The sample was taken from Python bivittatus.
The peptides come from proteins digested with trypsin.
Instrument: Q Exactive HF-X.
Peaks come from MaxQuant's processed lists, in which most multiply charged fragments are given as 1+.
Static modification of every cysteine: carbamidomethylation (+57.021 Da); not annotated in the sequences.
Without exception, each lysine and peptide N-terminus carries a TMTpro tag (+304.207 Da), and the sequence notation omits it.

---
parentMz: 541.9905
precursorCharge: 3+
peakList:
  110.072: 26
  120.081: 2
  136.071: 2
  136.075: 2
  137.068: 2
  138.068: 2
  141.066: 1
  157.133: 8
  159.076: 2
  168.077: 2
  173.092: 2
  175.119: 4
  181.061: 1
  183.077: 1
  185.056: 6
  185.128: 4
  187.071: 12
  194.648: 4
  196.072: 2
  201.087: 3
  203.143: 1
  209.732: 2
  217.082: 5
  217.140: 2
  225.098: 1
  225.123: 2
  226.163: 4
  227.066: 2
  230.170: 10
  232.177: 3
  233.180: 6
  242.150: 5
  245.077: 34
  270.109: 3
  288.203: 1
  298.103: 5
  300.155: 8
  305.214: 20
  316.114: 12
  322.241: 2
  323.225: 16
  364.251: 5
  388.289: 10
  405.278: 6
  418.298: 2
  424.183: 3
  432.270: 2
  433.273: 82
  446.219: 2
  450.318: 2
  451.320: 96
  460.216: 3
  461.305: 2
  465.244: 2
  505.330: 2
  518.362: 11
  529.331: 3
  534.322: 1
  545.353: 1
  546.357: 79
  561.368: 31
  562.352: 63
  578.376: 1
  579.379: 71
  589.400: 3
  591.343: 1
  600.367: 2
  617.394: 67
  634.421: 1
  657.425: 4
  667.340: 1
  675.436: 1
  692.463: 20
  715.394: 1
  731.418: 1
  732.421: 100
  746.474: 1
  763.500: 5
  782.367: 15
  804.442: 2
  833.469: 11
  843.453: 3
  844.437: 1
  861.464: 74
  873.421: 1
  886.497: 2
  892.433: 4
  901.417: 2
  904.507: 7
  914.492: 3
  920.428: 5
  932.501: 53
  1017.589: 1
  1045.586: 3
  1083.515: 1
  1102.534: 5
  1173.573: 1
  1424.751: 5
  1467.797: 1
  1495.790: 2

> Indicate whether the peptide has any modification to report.
No, there is none to report.

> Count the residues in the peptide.
9 residues long.

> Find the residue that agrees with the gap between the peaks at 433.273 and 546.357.
Subtraction gives 113.084, which matches the residue mass of leucine or isoleucine (L/I) (113.084).

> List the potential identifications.
QIADEALQK, 0.99

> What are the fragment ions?
IA-CO internal: 157.133
AD-CO internal: 159.076
EA-CO internal: 173.092
EA-H2O internal: 183.077
IA internal: 185.128
AD internal: 187.071
EA internal: 201.087
DE-CO internal: 217.082
y1^2: 226.163
DE-H2O internal: 227.066
LQ internal: 242.150
DE internal: 245.077
ADE-H2O internal: 298.103
IAD internal: 300.155
cleaved tag: 305.214
ADE internal: 316.114
a1: 405.278
b1: 433.273
y1: 451.320
a2: 518.362
b2-NH3: 529.331
b2: 546.357
y2-H2O: 561.368
y2-NH3: 562.352
y2: 579.379
a3: 589.400
b3-NH3: 600.367
b3: 617.394
y3-NH3: 675.436
y3: 692.463
b4-NH3: 715.394
b4: 732.421
y4-NH3: 746.474
y4: 763.500
a5: 833.469
b5-H2O: 843.453
b5-NH3: 844.437
b5: 861.464
a6: 904.507
b6-H2O: 914.492
b6: 932.501
a7: 1017.589
b7: 1045.586

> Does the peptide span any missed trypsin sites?
No missed sites.

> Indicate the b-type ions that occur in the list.
b1, b2, b3, b4, b5, b6 and b7.

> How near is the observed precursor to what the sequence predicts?
Theoretical m/z = 541.9902, thus error = +0.5 ppm.